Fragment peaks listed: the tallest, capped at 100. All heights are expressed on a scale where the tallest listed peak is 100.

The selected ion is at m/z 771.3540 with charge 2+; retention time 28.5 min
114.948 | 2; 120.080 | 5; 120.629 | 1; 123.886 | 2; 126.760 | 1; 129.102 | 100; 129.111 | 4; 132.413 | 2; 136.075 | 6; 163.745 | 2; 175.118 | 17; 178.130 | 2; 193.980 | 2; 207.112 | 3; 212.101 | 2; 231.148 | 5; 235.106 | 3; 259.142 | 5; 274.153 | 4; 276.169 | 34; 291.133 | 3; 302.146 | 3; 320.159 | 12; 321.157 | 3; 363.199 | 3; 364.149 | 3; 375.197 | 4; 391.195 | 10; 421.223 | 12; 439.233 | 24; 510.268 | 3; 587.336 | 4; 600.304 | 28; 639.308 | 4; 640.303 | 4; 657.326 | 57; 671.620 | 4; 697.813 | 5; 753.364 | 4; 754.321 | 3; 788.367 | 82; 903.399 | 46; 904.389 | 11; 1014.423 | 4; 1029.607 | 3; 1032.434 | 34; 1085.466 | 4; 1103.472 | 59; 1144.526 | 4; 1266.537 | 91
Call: FKYAEDMGPGAAER (99%)
Modifications: none | Chemical formula: C67H100N18O22S | Theoretical neutral mass: 1540.6980 Da | Precursor error: -3.0 ppm | Matched intensity: 76% | Bond coverage: 10 of 13 | From protein: P2X purinoceptor 1 (P2RX1, P51575) | Residues: 368-381 | Neutral mass: 1540.693 Da | Stretches of unproven order: P9-A11, A12-E13
Annotation: 120.080 imm F | 129.111 imm R | 136.075 imm Y | 175.118 y1 | 207.112 YA-CO internal | 212.101 GPG internal | 235.106 YA internal | 259.142 b2-NH3 | 276.169 b2 | 320.159 y7-H2O(2+) | 363.199 KYA internal | 364.149 YAE internal | 375.197 y3 | 421.223 b3-H2O | 439.233 b3 | 510.268 b4 | 600.304 y6 | 639.308 b5 | 640.303 y7-NH3 | 657.326 y7 | 697.813 y13(2+) | 788.367 y8 | 903.399 y9 | 1014.423 y10-H2O | 1032.434 y10 | 1085.466 y11-H2O | 1103.472 y11 | 1266.537 y12

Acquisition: Material from Homo sapiens was analysed. Protease: trypsin. Tandem mass spectra were obtained by HCD.